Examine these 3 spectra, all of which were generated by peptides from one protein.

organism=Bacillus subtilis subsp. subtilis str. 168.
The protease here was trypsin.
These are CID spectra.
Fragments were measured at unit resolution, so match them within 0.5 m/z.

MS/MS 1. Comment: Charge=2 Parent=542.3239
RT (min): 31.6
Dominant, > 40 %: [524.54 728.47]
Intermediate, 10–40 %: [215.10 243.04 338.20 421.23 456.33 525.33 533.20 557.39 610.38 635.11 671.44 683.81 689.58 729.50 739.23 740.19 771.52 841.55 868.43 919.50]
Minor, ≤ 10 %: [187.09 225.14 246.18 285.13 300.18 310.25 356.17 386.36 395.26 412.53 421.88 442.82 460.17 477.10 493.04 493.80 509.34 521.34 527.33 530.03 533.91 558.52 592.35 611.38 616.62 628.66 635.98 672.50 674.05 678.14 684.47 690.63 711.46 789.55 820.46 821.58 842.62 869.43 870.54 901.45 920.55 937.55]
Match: ELIGNTPIVK
Confidence in the match: confident
Other possibilities: none
Assignments:
y2	246.18
y4	456.33
y5	557.39
y6	671.44
y7	728.47
y8	841.55
y8++	421.23
b2	243.04
b3	356.17
b5	527.33
y7-NH3	711.46
b2-H2O	225.14
b3-H2O	338.20
b4-H2O	395.26
b5-H2O	509.34
b6-H2O	610.38
b8-H2O	820.46
b9-H2O	919.50
a2	215.10
precursor-H2O++	533.20
y5 isotope	558.52
y6 isotope	672.50
y7 isotope	729.50
y8 isotope	842.62

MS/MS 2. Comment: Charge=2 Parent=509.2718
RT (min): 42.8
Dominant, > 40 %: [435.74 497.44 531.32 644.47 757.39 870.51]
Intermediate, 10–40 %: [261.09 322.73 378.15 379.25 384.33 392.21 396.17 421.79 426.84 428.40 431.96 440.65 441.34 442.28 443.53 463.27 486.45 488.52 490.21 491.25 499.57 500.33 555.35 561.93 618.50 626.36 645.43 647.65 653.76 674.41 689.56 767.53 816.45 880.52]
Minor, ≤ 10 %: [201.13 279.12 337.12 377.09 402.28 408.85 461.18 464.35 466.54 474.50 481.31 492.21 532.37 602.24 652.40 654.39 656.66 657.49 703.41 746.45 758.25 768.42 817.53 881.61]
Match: DRIGLAMIE
Confidence in the match: confident
Other possibilities: none
Assignments:
y2	261.09
y3	392.21
y4	463.27
y7	746.45
b4	442.28
b5	555.35
b6	626.36
b7	757.39
b8	870.51
b8++	435.74
b7 isotope	758.25

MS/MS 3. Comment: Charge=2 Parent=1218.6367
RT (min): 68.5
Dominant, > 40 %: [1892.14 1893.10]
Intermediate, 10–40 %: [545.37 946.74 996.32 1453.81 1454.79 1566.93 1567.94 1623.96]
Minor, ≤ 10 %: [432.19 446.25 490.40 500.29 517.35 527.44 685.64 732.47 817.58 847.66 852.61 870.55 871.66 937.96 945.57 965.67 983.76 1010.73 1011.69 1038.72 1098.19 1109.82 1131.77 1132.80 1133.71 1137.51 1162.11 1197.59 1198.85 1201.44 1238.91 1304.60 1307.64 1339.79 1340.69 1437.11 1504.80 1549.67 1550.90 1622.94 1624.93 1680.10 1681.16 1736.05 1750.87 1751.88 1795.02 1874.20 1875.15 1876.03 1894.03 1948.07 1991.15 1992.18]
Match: IGAGFVPDILNTEVYDEIFPVK
Confidence in the match: confident
Other possibilities: none
Assignments:
y4	490.40
y6	732.47
y7	847.66
y8	1010.73
y9	1109.82
y11	1339.79
y12	1453.81
y13	1566.93
y14	1680.10
y15	1795.02
y16	1892.14
y16++	946.74
y17	1991.15
y17++	996.32
y19++	1098.19
y21++	1162.11
b5	446.25
b6	545.37
b9	870.55
b10	983.76
b12	1198.85
y16-H2O	1874.20
b6-H2O	527.44
b9-H2O	852.61
b10-H2O	965.67
a6	517.35
b9 isotope	871.66
y8 isotope	1011.69
y11 isotope	1340.69
y12 isotope	1454.79
y13 isotope	1567.94
y14 isotope	1681.16
y16-H2O isotope	1875.15
y16 isotope	1893.10
y17 isotope	1992.18

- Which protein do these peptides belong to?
  Cysteine synthase (cysK, P37887).

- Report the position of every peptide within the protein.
  ELIGNTPIVK (10-19), DRIGLAMIE (46-54), IGAGFVPDILNTEVYDEIFPVK (224-245).

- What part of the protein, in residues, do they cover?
  That is 41 of 308 residues, so 13%.